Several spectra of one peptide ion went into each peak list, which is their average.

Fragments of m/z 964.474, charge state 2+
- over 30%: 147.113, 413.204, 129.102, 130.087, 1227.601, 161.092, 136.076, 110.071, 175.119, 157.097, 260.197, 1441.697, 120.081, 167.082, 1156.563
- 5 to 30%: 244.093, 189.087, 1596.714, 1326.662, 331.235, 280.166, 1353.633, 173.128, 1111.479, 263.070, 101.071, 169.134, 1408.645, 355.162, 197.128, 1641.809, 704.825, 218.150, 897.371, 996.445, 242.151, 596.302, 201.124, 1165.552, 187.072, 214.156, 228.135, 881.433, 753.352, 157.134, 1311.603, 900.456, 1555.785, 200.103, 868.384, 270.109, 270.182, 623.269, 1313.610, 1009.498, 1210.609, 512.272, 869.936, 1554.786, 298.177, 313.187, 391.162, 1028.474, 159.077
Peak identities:
101.071: imm(Q)
120.081: imm(F)
129.102: y(1)-H2O
130.087: y(1)-NH3
147.113: y(1)
161.092: a(2)
189.087: b(2)
260.197: y(2)
280.166: internal PSI-H2O
298.177: internal PSI
331.235: y(3)
355.162: b(4)-H2O
413.204: internal PSID
512.272: internal PSIDV
900.456: b(9)-H2O
1555.785: y(14)
Assignment: TSPSIDVAFLAVDQDALK + a potassium ion in place of a proton (+37.956 Da) (site open) (probable, 90%)

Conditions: In terms of species, the sample is from Escherichia coli. Peptide fragmentation: HCD.